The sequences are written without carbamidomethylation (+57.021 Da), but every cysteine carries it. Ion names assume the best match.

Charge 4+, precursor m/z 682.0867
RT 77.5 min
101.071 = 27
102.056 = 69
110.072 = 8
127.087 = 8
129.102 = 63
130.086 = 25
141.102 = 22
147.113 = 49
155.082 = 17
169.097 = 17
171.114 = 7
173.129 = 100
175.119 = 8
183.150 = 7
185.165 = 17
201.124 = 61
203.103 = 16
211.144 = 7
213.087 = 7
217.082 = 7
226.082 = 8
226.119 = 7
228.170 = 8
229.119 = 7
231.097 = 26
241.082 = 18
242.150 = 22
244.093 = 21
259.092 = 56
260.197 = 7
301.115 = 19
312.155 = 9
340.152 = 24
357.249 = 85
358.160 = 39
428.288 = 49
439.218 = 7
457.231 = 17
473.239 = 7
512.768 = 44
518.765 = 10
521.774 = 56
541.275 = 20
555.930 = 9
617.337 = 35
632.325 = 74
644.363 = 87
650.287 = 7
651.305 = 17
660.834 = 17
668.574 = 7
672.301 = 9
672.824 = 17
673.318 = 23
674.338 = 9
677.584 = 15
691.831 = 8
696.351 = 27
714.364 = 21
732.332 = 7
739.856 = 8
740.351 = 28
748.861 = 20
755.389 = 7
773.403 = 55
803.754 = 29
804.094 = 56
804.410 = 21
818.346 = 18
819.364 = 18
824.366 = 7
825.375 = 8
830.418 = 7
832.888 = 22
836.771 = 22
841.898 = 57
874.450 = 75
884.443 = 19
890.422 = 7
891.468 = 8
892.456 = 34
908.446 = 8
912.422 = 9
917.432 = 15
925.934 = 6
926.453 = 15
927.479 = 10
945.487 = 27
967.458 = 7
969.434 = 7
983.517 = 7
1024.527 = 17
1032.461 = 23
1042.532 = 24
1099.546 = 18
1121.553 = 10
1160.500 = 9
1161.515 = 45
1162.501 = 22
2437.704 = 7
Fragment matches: 147.113 = y1; 260.197 = y2; 357.249 = y3; 428.288 = y4; 644.363 = y6; 773.403 = y7; 874.450 = y8; 945.487 = y9; 473.239 = y9++; 1042.532 = y10; 521.774 = y10++; 1099.546 = y11; 259.092 = b2; 358.160 = b3; 457.231 = b4; 714.364 = b6; 691.831 = b12++; 748.861 = b13++; 841.898 = b15++; 890.422 = b16++; 925.934 = b17++; 651.305 = b18+++; 129.102 = y1-H2O; 130.086 = y1-NH3; 755.389 = y7-H2O; 927.479 = y9-H2O; 1024.527 = y10-H2O; 512.768 = y10-H2O++; 541.275 = y11-H2O++; 241.082 = b2-H2O; 340.152 = b3-H2O; 439.218 = b4-H2O; 696.351 = b6-H2O; 518.765 = b9-H2O++; 739.856 = b13-H2O++; 740.351 = b13-NH3++; 832.888 = b15-H2O++; 917.432 = b17-NH3++; 967.458 = b18-H2O++; 1032.461 = b19-NH3++; 102.056 = a1; 231.097 = a2; 677.584 = precursor-NH3++++; 127.087 = internal-GP-CO; 141.102 = internal-PA-CO; 155.082 = internal-GP; 169.097 = internal-PA; 183.150 = internal-PL-CO; 201.124 = internal-EV-CO; 211.144 = internal-PL; 217.082 = internal-ES; 226.082 = internal-NE-H2O; 226.119 = internal-GPA; 228.170 = internal-VK; 229.119 = internal-EV; 244.093 = internal-NE; 301.115 = internal-NEG; 101.071 = imm. Q
Assignment: EEVVKEPKDEAQNEGPATESEAPLK as its M+1 isotope
Reliability: good, 90%
Other contenders: n/a
PTMs: none
Formula: C115H186N30O46
Calculated monoisotopic mass: 2723.3137 Da
Share of listed intensity explained: 66%
Taxon: Homo sapiens
Measured neutral mass: 2724.318 Da (M+1 peak)

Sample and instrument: The sample derives from Homo sapiens. Sample conditions: material: cell line; strain: TOV112DR. The digestion used trypsin. How were the ions fragmented? By HCD.